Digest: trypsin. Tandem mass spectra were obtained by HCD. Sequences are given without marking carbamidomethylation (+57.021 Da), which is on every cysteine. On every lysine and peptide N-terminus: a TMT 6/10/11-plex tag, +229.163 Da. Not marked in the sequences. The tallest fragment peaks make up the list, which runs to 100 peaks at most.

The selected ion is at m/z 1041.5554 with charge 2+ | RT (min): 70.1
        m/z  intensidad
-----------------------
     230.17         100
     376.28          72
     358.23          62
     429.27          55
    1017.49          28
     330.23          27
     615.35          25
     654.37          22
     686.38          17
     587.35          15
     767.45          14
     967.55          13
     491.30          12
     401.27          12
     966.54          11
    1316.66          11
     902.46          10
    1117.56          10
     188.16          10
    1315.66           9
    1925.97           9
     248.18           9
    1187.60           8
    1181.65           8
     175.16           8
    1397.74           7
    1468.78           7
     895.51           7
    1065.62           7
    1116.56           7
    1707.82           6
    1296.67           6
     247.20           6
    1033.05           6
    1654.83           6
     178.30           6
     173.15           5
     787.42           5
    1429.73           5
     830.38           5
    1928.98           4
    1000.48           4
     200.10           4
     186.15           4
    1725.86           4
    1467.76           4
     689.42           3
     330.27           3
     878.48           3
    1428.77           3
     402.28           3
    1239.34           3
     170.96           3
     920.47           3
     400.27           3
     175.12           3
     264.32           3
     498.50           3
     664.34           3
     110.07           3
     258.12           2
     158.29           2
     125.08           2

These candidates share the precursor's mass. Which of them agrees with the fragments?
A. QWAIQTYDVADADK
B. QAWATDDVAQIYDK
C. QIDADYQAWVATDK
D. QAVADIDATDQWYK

QAWATDDVAQIYDK, option B.

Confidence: fairly confident, 90%
Fragment annotation: tag ion (230.17) | y(1) (376.28) | b(1) (358.23) | b(2) (429.27) | b(7) (1017.49) | a(1) (330.23) | b(3) (615.35) | y(3) (654.37) | b(4) (686.38) | a(3) (587.35) | y(4) (767.45) | y(6) 13C (967.55) | y(2) (491.30) | a(2) (401.27) | y(6) (966.54) | b(10) 13C (1316.66) | b(6) (902.46) | b(10) (1315.66) | b(9) (1187.60) | y(5) (895.51) | y(7) (1065.62) | b(8) (1116.56) | prec-NH3++ (1033.05) | b(5) (787.42) | internal-AQ (200.10) | y(11) (1467.76) | y(5)-NH3 (878.48) | internal-AW (258.12)